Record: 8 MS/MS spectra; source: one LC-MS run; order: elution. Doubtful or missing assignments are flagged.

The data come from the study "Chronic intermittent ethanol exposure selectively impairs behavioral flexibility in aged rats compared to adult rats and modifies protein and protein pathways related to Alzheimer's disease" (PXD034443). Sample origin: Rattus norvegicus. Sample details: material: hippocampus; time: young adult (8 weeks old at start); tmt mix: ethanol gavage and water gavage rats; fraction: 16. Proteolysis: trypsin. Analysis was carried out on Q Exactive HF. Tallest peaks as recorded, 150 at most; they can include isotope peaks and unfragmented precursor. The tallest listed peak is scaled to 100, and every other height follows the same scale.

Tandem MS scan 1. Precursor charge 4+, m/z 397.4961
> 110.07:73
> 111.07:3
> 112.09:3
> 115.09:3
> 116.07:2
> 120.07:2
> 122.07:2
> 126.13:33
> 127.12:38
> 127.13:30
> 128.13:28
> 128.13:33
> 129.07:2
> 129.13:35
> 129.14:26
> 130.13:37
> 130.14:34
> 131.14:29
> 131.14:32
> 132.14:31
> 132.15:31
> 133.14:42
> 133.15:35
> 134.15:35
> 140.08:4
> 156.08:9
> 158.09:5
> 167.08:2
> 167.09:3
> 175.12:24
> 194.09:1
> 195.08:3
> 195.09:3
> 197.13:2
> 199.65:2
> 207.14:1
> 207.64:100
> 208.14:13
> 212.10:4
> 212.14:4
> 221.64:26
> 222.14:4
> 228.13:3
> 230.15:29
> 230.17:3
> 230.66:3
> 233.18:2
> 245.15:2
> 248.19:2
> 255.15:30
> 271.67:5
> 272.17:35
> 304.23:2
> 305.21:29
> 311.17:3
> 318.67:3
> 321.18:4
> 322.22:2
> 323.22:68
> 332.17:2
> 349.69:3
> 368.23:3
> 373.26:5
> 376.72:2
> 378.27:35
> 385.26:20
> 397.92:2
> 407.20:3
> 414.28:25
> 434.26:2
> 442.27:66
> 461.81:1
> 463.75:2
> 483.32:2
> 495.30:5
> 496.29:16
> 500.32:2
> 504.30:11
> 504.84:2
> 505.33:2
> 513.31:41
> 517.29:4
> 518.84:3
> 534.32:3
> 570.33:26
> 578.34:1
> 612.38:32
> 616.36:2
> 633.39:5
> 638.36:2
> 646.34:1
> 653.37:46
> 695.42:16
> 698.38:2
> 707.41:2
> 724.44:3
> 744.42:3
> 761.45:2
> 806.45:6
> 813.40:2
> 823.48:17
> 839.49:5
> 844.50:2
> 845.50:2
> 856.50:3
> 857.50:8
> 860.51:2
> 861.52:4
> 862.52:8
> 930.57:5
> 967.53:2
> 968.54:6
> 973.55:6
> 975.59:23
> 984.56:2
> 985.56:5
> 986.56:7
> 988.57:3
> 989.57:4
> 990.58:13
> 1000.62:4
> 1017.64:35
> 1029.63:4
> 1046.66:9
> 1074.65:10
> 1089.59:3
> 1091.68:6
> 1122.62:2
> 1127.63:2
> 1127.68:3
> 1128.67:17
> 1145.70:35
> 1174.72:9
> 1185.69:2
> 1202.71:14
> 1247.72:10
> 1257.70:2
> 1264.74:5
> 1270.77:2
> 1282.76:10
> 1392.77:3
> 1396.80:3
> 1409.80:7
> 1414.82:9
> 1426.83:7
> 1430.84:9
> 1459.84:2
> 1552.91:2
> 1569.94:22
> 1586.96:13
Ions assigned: none
Top hit: unidentified

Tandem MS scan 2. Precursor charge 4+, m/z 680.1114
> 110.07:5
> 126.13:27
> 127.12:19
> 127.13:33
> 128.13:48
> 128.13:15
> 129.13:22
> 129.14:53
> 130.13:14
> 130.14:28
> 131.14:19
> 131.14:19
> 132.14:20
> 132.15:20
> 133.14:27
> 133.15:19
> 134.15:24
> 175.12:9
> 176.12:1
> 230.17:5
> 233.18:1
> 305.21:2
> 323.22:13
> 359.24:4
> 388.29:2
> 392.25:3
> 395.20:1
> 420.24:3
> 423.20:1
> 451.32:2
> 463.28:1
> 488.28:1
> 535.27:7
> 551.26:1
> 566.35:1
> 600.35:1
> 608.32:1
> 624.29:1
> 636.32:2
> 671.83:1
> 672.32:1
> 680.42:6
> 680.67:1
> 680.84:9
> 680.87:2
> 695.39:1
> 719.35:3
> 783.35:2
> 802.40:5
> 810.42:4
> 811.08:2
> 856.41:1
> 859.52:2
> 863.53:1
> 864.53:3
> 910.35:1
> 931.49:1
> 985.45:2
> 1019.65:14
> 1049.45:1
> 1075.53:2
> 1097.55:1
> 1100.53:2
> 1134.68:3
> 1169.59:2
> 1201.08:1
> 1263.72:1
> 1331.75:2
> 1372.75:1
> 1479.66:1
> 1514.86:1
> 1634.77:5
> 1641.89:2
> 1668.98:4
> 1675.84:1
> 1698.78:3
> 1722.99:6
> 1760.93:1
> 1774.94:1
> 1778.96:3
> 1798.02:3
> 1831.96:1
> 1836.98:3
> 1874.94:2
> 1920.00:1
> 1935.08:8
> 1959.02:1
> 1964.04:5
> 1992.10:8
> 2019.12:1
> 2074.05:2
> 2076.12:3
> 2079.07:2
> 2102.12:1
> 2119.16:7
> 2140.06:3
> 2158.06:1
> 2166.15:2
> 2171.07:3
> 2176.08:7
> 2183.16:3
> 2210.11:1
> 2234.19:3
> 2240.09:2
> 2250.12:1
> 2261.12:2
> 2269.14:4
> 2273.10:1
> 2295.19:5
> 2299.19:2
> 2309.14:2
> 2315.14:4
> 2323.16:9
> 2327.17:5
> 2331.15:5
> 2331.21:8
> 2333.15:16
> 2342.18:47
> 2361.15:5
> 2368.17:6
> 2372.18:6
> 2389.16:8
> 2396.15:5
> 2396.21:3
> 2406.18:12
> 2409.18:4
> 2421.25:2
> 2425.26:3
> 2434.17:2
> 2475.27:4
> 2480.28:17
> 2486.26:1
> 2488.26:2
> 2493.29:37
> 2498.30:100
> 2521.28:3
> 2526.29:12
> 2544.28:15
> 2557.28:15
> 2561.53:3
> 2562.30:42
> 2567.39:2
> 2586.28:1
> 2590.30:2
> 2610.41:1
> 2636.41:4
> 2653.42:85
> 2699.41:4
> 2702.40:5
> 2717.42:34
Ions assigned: none
Top hit: unknown

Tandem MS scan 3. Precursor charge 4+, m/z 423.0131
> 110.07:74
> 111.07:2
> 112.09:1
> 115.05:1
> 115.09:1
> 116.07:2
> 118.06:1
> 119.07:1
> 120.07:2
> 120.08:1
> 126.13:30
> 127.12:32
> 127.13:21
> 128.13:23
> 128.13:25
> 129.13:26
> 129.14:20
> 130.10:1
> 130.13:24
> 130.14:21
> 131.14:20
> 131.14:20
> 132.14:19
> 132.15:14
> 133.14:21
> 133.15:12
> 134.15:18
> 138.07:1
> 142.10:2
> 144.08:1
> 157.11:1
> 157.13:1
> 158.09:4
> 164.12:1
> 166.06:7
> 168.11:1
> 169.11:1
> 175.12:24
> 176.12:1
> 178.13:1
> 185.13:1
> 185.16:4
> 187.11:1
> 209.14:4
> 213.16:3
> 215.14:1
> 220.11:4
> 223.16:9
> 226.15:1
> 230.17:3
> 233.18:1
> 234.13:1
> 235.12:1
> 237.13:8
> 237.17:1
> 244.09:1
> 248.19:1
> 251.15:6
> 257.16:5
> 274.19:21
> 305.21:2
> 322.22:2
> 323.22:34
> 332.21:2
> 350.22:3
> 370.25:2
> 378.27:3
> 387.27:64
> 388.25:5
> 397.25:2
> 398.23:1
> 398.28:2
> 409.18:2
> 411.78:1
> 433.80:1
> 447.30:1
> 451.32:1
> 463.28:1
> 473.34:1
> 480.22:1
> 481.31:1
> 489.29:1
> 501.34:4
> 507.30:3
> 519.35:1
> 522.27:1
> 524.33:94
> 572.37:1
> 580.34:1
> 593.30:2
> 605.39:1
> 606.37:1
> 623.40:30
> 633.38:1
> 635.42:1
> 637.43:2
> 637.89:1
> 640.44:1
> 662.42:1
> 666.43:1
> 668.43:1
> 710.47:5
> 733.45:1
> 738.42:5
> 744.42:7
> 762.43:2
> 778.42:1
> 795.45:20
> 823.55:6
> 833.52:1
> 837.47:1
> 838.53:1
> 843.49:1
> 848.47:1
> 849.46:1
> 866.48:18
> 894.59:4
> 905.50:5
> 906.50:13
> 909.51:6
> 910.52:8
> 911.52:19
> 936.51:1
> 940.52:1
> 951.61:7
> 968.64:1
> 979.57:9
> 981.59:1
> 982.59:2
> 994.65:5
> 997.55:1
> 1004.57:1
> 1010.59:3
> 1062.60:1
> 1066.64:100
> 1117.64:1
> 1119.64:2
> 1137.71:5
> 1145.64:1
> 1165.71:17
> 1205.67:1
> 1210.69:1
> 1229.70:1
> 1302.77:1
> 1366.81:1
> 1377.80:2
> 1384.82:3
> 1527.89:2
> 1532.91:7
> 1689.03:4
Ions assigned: none
Top hit: unidentified

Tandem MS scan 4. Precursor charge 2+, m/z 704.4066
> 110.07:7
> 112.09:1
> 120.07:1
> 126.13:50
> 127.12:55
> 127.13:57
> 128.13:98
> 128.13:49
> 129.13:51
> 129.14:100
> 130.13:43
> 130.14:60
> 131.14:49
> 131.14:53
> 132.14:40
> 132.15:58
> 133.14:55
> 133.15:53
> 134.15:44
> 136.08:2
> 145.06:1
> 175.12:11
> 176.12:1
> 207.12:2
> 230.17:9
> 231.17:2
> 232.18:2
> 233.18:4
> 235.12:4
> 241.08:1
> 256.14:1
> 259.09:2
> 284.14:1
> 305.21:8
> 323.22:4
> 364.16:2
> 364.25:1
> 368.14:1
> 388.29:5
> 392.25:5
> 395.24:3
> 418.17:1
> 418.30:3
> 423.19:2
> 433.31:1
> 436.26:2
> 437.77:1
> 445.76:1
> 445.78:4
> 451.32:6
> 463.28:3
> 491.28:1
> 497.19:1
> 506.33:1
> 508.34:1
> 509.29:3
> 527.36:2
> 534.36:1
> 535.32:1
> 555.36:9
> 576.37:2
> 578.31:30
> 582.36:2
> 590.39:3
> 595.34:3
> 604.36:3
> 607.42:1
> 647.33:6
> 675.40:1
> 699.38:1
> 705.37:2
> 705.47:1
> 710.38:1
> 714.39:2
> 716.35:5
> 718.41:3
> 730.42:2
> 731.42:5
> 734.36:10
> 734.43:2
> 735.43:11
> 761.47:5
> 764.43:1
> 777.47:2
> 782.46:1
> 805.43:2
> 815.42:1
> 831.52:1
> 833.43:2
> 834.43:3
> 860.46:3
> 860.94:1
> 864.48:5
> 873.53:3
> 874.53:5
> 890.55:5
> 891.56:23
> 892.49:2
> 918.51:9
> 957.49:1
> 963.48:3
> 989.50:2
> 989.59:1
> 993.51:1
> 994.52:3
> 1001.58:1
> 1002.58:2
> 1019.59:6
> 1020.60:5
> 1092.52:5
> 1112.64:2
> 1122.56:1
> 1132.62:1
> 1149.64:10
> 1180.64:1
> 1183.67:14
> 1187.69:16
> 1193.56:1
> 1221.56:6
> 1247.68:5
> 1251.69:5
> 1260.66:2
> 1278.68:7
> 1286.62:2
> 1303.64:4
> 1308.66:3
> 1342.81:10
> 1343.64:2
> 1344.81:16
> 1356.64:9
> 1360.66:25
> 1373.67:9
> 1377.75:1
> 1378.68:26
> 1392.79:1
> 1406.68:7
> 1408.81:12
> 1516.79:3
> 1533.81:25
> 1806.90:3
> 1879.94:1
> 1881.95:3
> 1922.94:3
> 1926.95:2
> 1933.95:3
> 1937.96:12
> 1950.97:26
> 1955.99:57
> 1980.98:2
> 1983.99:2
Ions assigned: none
Top hit: no peptide assigned

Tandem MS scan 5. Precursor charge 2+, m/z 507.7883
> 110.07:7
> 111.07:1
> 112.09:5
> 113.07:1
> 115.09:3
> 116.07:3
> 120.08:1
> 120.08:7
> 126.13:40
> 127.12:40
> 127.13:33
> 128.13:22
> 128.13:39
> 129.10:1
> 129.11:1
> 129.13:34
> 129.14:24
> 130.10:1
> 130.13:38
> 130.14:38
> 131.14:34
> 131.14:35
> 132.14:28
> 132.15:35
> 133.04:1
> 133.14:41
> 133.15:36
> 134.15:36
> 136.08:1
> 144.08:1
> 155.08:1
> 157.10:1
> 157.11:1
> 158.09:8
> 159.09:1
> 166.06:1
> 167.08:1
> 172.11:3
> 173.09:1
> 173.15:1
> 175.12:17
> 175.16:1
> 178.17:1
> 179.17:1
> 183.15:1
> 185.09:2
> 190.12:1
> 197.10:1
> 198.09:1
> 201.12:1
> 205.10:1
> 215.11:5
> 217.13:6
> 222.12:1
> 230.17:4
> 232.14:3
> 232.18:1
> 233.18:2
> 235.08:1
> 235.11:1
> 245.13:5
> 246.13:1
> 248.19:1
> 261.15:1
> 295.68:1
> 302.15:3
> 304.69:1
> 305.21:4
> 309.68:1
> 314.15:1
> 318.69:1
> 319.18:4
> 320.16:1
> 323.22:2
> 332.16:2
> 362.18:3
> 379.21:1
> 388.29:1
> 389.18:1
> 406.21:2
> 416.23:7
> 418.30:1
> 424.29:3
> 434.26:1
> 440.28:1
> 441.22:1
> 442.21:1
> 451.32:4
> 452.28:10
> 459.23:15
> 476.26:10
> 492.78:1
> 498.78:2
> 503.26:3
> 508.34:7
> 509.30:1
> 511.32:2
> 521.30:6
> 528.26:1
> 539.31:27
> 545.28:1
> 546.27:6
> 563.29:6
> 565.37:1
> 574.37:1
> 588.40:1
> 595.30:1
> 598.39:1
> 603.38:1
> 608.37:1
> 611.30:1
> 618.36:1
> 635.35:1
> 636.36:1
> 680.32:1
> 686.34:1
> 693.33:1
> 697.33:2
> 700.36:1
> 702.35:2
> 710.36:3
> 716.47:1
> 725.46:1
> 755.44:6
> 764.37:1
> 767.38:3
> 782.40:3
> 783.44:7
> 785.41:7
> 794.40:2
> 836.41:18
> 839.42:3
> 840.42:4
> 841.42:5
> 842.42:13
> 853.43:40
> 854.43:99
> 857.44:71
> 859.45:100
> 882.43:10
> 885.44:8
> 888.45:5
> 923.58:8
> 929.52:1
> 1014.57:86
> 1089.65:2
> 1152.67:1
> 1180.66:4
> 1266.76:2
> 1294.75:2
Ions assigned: none
Top hit: no reliable match

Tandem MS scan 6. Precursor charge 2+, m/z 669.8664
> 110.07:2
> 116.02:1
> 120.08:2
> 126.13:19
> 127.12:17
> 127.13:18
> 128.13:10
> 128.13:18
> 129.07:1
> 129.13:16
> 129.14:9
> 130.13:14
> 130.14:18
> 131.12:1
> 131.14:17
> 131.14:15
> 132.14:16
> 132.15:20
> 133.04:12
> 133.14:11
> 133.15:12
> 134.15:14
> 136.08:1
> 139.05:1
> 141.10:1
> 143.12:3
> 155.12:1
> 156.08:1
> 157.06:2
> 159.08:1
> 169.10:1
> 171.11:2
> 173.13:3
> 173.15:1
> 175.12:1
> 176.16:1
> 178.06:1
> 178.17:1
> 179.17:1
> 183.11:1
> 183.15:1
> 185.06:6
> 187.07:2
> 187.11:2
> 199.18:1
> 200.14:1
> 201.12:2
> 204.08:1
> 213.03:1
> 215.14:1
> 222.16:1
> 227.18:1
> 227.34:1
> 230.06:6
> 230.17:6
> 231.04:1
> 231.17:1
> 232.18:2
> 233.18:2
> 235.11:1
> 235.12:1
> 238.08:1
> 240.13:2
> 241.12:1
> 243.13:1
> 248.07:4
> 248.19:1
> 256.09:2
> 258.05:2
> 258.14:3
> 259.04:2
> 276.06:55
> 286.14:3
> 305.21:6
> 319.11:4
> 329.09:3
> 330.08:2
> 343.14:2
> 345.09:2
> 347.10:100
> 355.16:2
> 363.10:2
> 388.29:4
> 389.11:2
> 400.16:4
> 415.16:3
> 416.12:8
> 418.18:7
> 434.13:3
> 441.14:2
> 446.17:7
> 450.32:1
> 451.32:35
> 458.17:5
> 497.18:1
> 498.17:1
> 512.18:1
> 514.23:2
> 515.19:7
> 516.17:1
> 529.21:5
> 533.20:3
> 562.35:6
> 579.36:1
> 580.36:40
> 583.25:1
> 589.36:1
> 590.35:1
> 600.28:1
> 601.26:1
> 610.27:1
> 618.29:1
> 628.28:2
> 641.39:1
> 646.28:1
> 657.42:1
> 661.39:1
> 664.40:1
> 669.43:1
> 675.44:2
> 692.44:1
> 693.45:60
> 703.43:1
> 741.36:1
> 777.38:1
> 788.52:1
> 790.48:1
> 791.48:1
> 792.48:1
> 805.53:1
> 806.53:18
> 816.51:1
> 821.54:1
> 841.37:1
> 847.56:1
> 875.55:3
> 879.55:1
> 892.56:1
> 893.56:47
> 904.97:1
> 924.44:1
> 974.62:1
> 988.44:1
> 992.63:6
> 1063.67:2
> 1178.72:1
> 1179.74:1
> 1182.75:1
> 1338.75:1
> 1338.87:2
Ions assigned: 126.13 [reporter ion], 127.12 [reporter ion], 127.13 [reporter ion], 128.13 [reporter ion], 128.13 [reporter ion], 129.13 [reporter ion], 129.14 [reporter ion], 130.13 [reporter ion], 130.14 [reporter ion], 131.14 [reporter ion], 131.14 [reporter ion], 132.14 [reporter ion], 132.15 [reporter ion], 133.14 [reporter ion], 133.15 [reporter ion], 134.15 [reporter ion], 305.21 [cleaved tag], 451.32 [y1], 562.35 [y2-H2O], 580.36 [y2], 618.29 [a6], 628.28 [b6-H2O], 646.28 [b6], 675.44 [y3-H2O], 693.45 [y3], 741.36 [b7-H2O], 879.55 [y5]
Top hit: (+42.01)-MATNVSIEK(+304.21)
Conf.: very low

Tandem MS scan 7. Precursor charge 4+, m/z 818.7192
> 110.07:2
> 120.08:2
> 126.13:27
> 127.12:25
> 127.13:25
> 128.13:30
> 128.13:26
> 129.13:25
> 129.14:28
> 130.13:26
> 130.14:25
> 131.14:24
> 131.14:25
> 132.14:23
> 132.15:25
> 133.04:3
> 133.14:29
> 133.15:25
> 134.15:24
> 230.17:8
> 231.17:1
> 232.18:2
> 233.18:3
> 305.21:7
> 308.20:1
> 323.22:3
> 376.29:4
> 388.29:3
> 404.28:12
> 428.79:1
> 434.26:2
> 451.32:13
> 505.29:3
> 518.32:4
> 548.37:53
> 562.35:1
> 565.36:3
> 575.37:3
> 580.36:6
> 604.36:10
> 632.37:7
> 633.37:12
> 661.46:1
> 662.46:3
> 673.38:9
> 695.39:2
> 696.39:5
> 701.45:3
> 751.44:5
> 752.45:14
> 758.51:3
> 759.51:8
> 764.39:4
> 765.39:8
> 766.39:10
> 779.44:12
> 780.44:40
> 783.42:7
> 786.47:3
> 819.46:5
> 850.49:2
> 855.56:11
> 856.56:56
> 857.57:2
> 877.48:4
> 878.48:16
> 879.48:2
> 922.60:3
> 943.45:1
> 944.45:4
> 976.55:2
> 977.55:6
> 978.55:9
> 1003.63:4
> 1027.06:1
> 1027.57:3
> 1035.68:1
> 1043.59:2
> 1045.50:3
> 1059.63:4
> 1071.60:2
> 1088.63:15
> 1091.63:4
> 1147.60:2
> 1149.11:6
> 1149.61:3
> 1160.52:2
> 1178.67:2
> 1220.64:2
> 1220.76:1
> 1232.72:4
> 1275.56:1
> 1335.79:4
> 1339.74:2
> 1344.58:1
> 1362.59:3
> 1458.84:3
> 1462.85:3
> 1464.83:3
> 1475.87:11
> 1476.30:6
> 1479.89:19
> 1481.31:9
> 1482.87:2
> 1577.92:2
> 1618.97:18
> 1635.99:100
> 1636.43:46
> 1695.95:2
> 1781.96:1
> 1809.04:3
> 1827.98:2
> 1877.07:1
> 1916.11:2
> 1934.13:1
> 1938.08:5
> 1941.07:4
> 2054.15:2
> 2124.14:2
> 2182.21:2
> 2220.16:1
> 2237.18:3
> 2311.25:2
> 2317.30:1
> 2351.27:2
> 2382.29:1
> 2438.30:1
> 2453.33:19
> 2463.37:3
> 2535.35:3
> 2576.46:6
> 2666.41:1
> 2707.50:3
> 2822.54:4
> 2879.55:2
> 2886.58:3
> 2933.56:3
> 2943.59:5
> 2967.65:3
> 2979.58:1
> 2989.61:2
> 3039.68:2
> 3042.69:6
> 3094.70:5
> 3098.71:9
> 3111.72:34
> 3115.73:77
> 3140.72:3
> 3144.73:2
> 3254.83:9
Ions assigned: none
Top hit: unidentified

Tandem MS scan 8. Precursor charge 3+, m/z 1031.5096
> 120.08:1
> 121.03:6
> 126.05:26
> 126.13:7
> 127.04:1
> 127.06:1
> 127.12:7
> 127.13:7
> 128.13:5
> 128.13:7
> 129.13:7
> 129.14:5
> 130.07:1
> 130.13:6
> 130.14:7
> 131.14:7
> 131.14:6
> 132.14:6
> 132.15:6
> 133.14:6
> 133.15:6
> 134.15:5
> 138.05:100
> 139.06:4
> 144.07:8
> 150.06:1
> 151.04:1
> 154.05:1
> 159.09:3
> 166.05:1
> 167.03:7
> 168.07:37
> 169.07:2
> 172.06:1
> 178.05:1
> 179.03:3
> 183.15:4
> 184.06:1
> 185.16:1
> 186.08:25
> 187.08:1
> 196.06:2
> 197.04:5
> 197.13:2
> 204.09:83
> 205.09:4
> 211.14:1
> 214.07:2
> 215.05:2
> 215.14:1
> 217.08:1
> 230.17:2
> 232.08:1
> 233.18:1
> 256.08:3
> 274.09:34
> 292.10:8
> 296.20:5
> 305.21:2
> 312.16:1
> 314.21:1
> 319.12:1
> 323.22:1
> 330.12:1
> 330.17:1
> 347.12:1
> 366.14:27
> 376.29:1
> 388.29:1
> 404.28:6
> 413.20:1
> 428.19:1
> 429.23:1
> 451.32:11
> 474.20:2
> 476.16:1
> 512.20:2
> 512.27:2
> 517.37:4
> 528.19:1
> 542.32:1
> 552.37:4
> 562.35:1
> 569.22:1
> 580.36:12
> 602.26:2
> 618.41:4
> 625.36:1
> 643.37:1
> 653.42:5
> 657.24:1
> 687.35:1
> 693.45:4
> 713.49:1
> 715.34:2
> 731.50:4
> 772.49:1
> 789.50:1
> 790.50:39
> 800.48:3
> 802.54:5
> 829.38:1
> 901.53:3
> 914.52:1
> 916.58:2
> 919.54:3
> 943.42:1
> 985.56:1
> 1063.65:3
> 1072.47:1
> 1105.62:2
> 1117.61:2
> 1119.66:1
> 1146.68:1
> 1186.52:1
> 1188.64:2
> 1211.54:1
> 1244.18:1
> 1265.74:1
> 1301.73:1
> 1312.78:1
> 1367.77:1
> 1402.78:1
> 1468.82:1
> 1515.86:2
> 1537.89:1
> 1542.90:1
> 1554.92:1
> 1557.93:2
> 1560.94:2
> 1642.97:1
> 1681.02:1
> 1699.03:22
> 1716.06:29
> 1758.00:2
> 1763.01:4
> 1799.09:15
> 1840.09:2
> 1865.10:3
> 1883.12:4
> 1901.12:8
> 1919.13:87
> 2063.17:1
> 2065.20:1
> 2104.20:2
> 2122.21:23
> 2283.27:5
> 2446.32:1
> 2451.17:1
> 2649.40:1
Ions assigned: none
Top hit: unidentified